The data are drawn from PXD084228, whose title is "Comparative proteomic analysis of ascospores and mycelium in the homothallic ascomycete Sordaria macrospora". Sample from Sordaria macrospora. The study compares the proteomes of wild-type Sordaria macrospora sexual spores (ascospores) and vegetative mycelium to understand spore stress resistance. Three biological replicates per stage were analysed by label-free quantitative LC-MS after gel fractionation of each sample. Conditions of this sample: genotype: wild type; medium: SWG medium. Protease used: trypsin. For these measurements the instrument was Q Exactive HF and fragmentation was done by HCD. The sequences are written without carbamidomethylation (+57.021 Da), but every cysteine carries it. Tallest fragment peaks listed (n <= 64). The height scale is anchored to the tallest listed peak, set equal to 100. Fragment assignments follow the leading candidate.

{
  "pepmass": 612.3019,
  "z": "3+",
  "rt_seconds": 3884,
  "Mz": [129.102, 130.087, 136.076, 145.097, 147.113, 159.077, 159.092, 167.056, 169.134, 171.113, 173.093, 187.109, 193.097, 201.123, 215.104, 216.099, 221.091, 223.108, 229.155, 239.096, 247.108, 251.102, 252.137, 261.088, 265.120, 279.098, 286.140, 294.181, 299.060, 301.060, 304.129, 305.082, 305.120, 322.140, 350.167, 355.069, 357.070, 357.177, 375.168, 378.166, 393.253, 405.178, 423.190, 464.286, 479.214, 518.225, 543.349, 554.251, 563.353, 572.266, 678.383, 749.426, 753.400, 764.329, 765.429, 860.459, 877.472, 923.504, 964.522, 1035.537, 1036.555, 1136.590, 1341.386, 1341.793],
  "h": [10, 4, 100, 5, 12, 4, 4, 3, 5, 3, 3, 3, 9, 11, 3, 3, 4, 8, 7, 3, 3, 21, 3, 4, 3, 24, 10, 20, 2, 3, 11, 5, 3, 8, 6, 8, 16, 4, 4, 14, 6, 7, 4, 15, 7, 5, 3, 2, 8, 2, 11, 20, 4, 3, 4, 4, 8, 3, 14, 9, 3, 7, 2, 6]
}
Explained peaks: [(147.113, "y1 +K"), (294.181, "y2 +F"), (393.253, "y3 +V"), (464.286, "y4 +A"), (563.353, "y5 +V"), (678.383, "y6 +D"), (749.426, "y7 +A"), (877.472, "y8 +Q"), (964.522, "y9 +S"), (1035.537, "y10 +A"), (1136.590, "y11 +T"), (279.098, "b2 +[Formyl]-SY"), (378.166, "b3 +V"), (479.214, "b4 +T"), (129.102, "y1-18"), (130.087, "y1-17"), (860.459, "y8-17"), (261.088, "b2-18"), (518.225, "b5-18"), (251.102, "a2"), (350.167, "a3"), (145.097, "internal TA-28"), (159.077, "internal TG"), (171.113, "internal VA"), (173.093, "internal TA"), (187.109, "internal DV-28"), (193.097, "internal GY-28"), (201.123, "internal VT"), (215.104, "internal DV"), (216.099, "internal SQ"), (221.091, "internal GY"), (247.108, "internal YT-18"), (265.120, "internal YT"), (286.140, "internal ADV"), (304.129, "internal TGY-18"), (322.140, "internal TGY"), (357.177, "internal ADVA"), (423.190, "internal TGYT"), (136.076, "immonium Y")]
Assignment: [Formyl]-SYVTGYTASQADVAVFK
Probability correct: 75%
Lower-ranked matches: S[Formyl]YVTGYTASQADVAVFK (confidence 15%)
Localization is not certain.
Protein: Elongation factor 1-beta (SMACR_07431, A0A8S8ZQ80) | Location: 23-39 | Taxon: Sordaria macrospora | Observed mass: 1833.884 Da